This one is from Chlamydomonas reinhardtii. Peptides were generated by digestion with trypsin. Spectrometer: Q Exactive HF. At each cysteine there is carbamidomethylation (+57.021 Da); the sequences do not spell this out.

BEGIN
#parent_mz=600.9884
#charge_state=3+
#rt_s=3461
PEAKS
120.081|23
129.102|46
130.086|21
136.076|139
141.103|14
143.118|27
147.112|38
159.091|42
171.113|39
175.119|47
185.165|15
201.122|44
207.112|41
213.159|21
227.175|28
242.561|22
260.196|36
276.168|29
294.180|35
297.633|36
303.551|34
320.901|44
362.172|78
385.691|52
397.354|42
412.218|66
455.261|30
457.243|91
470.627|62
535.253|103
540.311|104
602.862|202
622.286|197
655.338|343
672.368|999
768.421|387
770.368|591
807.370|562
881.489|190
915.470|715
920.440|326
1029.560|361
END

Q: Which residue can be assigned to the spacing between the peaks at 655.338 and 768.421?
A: The residue mass of leucine or isoleucine (L/I) is 113.084, which matches the gap of 113.083.

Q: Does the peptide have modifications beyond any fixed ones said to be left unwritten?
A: Modifications to report: none.

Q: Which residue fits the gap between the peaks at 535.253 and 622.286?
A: Measured gap 87.033 versus residue mass 87.032: a match to serine (S).

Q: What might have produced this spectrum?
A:
- DLKPSNLLLNASCDLK - 0.99

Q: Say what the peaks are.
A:
- y1, 147.112
- y2, 260.196
- y4, 535.253
- y5, 622.286
- y7, 807.370
- y8, 920.440
- b6, 655.338
- b7, 768.421
- y1-H2O, 129.102
- y1-NH3, 130.086
- a2, 201.122
- PSNL internal, 412.218

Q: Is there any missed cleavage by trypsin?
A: None.

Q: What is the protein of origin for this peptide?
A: Mitogen-activated protein kinase (CrMPK1, C0SPI7), residues 177 to 192 (shared; other genes: 2).

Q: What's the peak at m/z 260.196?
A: The peak at m/z 260.196 is the ion y2, which here means the last 2 residues (LK), charge 1+.

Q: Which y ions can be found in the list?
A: y1, y2, y4, y5, y7 and y8.